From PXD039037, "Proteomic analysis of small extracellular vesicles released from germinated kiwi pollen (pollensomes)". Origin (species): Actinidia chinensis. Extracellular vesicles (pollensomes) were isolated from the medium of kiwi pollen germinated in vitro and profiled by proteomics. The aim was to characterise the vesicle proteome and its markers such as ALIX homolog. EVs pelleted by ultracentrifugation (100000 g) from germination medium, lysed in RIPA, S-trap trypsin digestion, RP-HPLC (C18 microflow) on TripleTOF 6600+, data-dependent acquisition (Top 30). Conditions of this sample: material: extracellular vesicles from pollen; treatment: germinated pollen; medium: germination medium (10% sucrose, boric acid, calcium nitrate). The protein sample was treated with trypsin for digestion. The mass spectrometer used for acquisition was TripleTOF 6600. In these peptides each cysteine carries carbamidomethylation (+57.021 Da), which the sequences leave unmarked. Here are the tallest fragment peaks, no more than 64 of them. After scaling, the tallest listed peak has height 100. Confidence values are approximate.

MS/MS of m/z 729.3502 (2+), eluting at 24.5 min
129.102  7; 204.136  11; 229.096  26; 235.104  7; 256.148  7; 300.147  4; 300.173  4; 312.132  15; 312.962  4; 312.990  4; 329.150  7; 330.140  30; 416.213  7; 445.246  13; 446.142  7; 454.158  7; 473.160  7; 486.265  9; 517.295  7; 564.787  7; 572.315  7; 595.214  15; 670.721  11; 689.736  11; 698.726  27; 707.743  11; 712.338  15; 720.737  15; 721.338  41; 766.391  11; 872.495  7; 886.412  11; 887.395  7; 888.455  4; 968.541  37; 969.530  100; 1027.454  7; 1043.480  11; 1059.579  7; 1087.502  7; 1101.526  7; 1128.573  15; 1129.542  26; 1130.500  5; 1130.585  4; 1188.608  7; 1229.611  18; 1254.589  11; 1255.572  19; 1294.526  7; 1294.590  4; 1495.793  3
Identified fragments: y8 (968.541), b3 (330.140), b2 (229.096), y10 (1229.611), b3-H2O (312.132), y9 (1128.573), y2 (204.136), b10 (1254.589), y1-H2O (129.102), y4 (416.213), y9^2 (564.787), y5 (572.315), b11-NH3 (1294.590)
Best candidate: NNTCPWLRPDGK (0.99)
Mods: only the fixed ones | Elemental formula: C62H96N20O19S | Theoretical neutral mass: 1456.6881 Da | Precursor mass error: -1.6 ppm